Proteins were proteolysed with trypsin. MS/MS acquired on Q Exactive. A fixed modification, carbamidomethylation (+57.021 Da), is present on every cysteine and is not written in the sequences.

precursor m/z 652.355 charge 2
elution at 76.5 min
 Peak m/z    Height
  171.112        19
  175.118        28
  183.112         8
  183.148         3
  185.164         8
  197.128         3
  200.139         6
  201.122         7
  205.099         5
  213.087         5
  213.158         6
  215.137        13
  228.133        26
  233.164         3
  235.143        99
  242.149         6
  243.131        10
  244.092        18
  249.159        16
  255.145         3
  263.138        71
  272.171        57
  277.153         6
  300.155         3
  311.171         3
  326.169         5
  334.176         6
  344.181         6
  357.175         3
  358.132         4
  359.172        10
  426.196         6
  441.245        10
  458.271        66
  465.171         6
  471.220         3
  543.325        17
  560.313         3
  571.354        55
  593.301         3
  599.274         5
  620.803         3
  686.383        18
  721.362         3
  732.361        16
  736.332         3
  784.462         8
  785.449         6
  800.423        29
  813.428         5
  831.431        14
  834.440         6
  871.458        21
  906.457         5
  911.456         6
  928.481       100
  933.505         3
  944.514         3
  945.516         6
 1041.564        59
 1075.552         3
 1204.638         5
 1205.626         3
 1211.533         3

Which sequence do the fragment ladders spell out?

The precursor is at m/z 652.355, its charge is 2+, and its neutral mass is 1302.695 Da.

y-ion series, C-terminus onward, starting at 19.018 (water plus a proton):
y1 175.118: +156.100 = R
y 458.271: +283.153 = a gap, not read here
y 571.354: +113.083 = L/I
y 686.383: +115.029 = D
y 800.423: +114.040 = N
y 871.458: +71.035 = A
y 928.481: +57.023 = G
y 1041.564: +113.083 = L/I
y 1204.638: +163.074 = Y
Between the last y ion and the whole peptide (MH+): 99.06 = V

Sequence with mass gaps: VYLGANDL[283.153]R. I and L are not distinguished.

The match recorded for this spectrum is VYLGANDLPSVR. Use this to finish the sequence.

PSV weighs 283.153, for the gap of 283.153.
Total: 1302.693 Da calculated, 1302.695 Da from the precursor.

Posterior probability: 0.99
Fragment ions: 175.118 y1, 458.271 y4, 571.354 y5, 686.383 y6, 800.423 y7, 871.458 y8, 928.481 y9, 1041.564 y10, 1204.638 y11, 263.138 b2, 441.245 y4-17, 911.456 y9-17, 235.143 a2, 171.112 internal LG, 242.149 internal LGA, 249.159 internal YL-28, 277.153 internal YL, 326.169 internal DLP, 334.176 internal YLG, 358.132 internal GAND